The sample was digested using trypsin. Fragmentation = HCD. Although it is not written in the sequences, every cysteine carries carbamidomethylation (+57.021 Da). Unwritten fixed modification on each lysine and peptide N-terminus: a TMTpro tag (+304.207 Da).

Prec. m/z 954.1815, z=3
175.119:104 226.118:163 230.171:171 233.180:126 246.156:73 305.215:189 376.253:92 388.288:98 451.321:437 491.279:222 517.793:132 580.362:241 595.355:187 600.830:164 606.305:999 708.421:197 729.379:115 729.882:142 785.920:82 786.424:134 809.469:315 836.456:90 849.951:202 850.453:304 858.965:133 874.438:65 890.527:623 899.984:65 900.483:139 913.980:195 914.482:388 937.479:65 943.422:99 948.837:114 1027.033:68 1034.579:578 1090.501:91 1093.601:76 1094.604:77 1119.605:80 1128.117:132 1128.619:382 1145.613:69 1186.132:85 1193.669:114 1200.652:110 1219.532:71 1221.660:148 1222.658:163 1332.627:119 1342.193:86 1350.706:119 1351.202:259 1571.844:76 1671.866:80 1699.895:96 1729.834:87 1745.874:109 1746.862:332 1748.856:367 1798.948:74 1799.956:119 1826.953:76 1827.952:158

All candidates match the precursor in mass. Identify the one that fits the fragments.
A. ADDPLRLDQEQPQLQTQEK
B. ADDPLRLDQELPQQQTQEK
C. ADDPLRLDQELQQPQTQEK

C fits best. Matched b and y ions: 11 for A, 12 for B and 17 for C.

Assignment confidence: confident
Assigned peaks:
| m/z | ion |
|---|---|
| 451.321 | y1 |
| 580.362 | y2 |
| 708.421 | y3 |
| 809.469 | y4 |
| 1034.579 | y6 |
| 517.793 | y6(2+) |
| 1128.117 | y16(2+) |
| 376.253 | b1 |
| 491.279 | b2 |
| 606.305 | b3 |
| 1200.652 | b8 |
| 600.830 | b8(2+) |
| 729.379 | b10(2+) |
| 785.920 | b11(2+) |
| 849.951 | b12(2+) |
| 1826.953 | b13 |
| 913.980 | b13(2+) |
| 1145.613 | y7-NH3 |
| 1119.605 | y16-NH3(2+) |
| 1798.948 | a13 |
| 595.355 | PLRLD internal |
| 305.215 | cleaved tag |
| 729.882 | b10(2+) isotope |
| 786.424 | b11(2+) isotope |
| 850.453 | b12(2+) isotope |
| 914.482 | b13(2+) isotope |
| 1799.956 | a13 isotope |
| 1827.952 | b13 isotope |